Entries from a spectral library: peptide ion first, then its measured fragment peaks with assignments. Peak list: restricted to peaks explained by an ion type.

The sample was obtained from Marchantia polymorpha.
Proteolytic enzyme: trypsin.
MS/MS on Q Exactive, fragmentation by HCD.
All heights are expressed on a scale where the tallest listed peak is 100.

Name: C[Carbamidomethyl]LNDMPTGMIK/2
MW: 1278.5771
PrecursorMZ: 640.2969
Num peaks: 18
104.054 20 imm(M)
129.103 87 y(1)-H2O
130.087 12 y(1)-NH3
133.043 27 a(1)
147.113 21 y(1)
246.128 100 a(2)
274.122 27 b(2)
387.167 9 int(MPTG)
388.165 11 b(3)
486.168 8 b(4)-NH3
503.195 12 b(4)
631.300 9 p-H2O²⁺
646.362 59 y(6)
760.379 8 y(7)-NH3
777.398 17 y(7)
892.424 20 y(8)
989.460 9 y(9)-NH3
1006.478 43 y(9)
Confidence in the match: 0.99

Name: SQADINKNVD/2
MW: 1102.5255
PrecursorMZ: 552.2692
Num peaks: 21
101.072 5 imm(Q)
134.045 7 y(1)
188.104 6 a(2)
198.088 6 b(2)-H2O
199.072 17 b(2)-NH3
216.099 100 b(2)
233.114 7 y(2)
270.109 9 b(3)-NH3
287.136 16 b(3)
402.162 10 b(4)
475.251 8 y(4)
515.248 5 b(5)
589.295 9 y(5)
684.364 3 y(6)-H2O
739.379 3 b(7)-H2O
757.390 5 b(7)
817.400 5 y(7)
853.413 4 b(8)-H2O
854.407 7 b(8)-NH3
871.429 28 b(8)
888.443 18 y(8)
Confidence in the match: 0.99

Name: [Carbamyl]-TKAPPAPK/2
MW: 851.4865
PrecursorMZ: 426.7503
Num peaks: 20
129.103 100 y(1)-H2O
130.087 2 y(1)-NH3
145.061 4 b(1)
147.113 8 y(1)
226.156 10 y(2)-H2O
244.166 33 y(2)
255.160 3 y(5)²⁺
256.130 3 b(2)-NH3
266.151 17 int(APP)
273.157 3 b(2)
326.185 7 b(3)-H2O
327.168 2 b(3)-NH3
337.187 10 int(APPA)
344.194 6 b(3)
354.725 9 y(7)²⁺
412.257 11 y(4)
418.239 4 p-NH3²⁺
509.310 67 y(5)
580.347 59 y(6)
708.441 3 y(7)
Confidence in the match: 0.85

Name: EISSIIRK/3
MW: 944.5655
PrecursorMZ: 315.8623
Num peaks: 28
102.056 24 a(1)
112.088 2 imm(R-NH3)
129.103 6 y(1)-H2O
130.087 9 y(1)-NH3
147.113 12 y(1)
208.654 6 y(3)²⁺
215.139 21 a(2)
225.124 14 b(2)-H2O
265.195 34 y(4)²⁺
270.145 12 int(ISS-H2O)
286.188 4 y(2)-NH3
288.155 3 int(ISS)
299.705 3 y(5)-H2O²⁺
303.214 21 y(2)
308.711 44 y(5)²⁺
312.155 4 b(3)-H2O
343.222 15 y(6)-H2O²⁺
352.227 70 y(6)²⁺
383.277 4 int(IIR)
398.286 3 y(3)-H2O
399.271 6 y(3)-NH3
408.766 2 y(7)²⁺
416.299 100 y(3)
512.355 3 y(4)-NH3
529.384 57 y(4)
599.392 3 y(5)-NH3
616.415 23 y(5)
703.450 5 y(6)
Confidence in the match: 0.99